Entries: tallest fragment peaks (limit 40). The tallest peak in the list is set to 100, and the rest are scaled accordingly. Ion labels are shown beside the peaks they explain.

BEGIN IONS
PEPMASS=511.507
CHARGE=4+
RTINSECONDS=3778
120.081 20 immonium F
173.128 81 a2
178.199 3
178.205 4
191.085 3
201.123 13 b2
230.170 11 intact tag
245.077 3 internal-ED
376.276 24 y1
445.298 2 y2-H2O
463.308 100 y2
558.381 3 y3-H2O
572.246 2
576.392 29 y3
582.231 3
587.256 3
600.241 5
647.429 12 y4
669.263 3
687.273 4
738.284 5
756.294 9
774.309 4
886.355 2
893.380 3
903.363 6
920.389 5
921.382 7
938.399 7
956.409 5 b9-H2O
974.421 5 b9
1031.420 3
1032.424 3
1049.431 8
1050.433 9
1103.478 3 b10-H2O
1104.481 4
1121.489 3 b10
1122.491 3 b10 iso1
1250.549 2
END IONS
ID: SIEDFAHSSFQM[Oxidation]ALSK[TMT6plex] [highly likely, 90%]
Modified residues: oxidation on M12 and a TMT 6/10/11-plex tag on K16; Elemental formula: C87[13C]4H140N21[15N]O29S; Share of listed intensity explained: 75%; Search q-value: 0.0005; Organism: Mus musculus; Order not shown by the fragments: S1-I2, E3-S9, Q11-M12

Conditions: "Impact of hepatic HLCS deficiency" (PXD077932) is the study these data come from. The sample under study is from Mus musculus. Experimental condition: run type: fraction series; material: liver; genotype: Hlcs floxed; time: 24 h fasted; tmt mix: eGFP-injected control and iCre-injected Hlcs liver knockout; fraction: 3. Proteins were proteolysed with trypsin. Recorded with HCD fragmentation (instrument: Orbitrap Fusion Lumos).